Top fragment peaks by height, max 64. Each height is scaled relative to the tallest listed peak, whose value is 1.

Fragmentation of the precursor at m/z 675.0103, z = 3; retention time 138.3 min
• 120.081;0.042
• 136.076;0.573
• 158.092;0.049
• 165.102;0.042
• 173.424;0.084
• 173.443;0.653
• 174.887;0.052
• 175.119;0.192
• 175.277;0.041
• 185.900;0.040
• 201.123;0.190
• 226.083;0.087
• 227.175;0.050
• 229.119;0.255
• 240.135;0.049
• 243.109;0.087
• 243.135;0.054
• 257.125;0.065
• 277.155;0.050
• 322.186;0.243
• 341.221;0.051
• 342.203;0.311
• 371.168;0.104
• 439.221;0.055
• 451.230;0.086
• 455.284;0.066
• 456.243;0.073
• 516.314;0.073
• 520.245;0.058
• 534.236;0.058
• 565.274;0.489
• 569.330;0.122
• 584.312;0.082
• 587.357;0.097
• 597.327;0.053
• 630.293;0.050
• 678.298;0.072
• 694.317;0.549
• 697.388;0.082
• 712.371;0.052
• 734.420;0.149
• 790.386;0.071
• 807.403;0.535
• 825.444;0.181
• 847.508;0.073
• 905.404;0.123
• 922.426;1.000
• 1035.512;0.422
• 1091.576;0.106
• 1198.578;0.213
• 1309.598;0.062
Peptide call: IDILNQQYLDLENEFR [high]
Modifications: none
Elemental formula: C90H139N23O30
Calculated mass: 2022.0058 Da
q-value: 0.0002
Observed mass: 2022.009 Da
Peaks accounted for:
• 120.081;0.042 imm(F)
• 136.076;0.573 imm(Y)
• 158.092;0.049 y1-NH3
• 165.102;0.042 none
• 173.424;0.084 none
• 173.443;0.653 none
• 174.887;0.052 none
• 175.119;0.192 y1
• 175.277;0.041 none
• 185.900;0.040 none
• 201.123;0.190 a2
• 226.083;0.087 none
• 227.175;0.050 internal IL
• 229.119;0.255 b2
• 240.135;0.049 none
• 243.109;0.087 internal NQ
• 243.135;0.054 internal LE
• 257.125;0.065 internal QQ
• 277.155;0.050 internal YL
• 322.186;0.243 y2
• 341.221;0.051 internal ILN
• 342.203;0.311 b3
• 371.168;0.104 internal NQQ
• 439.221;0.055 none
• 451.230;0.086 y3
• 455.284;0.066 b4
• 456.243;0.073 internal DILN
• 516.314;0.073 none
• 520.245;0.058 none
• 534.236;0.058 none
• 565.274;0.489 y4
• 569.330;0.122 b5
• 584.312;0.082 none
• 587.357;0.097 none
• 597.327;0.053 none
• 630.293;0.050 none
• 678.298;0.072 none
• 694.317;0.549 y5
• 697.388;0.082 b6
• 712.371;0.052 none
• 734.420;0.149 none
• 790.386;0.071 none
• 807.403;0.535 y6
• 825.444;0.181 b7
• 847.508;0.073 none
• 905.404;0.123 y7-NH3
• 922.426;1.000 y7
• 1035.512;0.422 y8
• 1091.576;0.106 none
• 1198.578;0.213 y9
• 1309.598;0.062 y10-NH3

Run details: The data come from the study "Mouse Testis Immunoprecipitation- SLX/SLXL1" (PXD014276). The sample material stems from Mus musculus. The proteins underwent trypsin digestion. The experiment used HCD for fragmentation.